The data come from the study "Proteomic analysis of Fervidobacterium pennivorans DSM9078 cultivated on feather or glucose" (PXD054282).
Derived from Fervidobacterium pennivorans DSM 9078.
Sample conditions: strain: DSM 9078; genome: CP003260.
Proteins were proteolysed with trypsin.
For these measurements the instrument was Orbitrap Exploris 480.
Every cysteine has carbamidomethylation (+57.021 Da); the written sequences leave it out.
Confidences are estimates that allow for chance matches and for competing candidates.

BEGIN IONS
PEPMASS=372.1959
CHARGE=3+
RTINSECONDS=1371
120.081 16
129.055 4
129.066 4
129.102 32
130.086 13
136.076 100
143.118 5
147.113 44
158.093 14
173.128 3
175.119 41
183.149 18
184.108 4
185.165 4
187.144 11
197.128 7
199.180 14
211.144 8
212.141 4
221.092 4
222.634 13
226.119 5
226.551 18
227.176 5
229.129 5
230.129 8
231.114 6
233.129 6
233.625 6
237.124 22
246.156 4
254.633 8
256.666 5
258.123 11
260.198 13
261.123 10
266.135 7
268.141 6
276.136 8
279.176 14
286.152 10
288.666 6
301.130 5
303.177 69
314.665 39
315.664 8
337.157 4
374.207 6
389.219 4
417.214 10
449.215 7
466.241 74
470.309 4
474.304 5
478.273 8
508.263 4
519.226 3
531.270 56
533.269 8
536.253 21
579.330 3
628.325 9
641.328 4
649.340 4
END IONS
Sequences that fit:
* M(+15.99)KPYIYGAR, probability 98%
Modifications: oxidation on M1
Formula: C51H79N13O13S
Calculated mass: 1113.5641 Da
Precursor mass error: +1.6 ppm
Bonds covered: 6 of 8
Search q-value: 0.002
From protein: Small ribosomal subunit protein uS2 (rpsB, H9UEI6)
Location: 27-35
Organism: Fervidobacterium pennivorans
Measured neutral mass: 1113.566 Da
Assigned peaks: [(129.066, "internal GA"), (136.076, "imm Y"), (158.093, "y1-NH3+"), (175.119, "y1+"), (212.141, "b2-CH4SO+"), (221.092, "internal YG"), (229.129, "y2-NH3+"), (233.129, "internal PY-CO"), (233.625, "y4++"), (246.156, "y2+"), (261.123, "internal PY"), (276.136, "b2+"), (286.152, "y3-NH3+"), (303.177, "y3+"), (374.207, "internal PYI"), (389.219, "internal KPY"), (449.215, "y4-NH3+"), (466.241, "y4+"), (519.226, "b4-NH3+"), (536.253, "b4+"), (579.330, "y5+"), (649.340, "b5+")]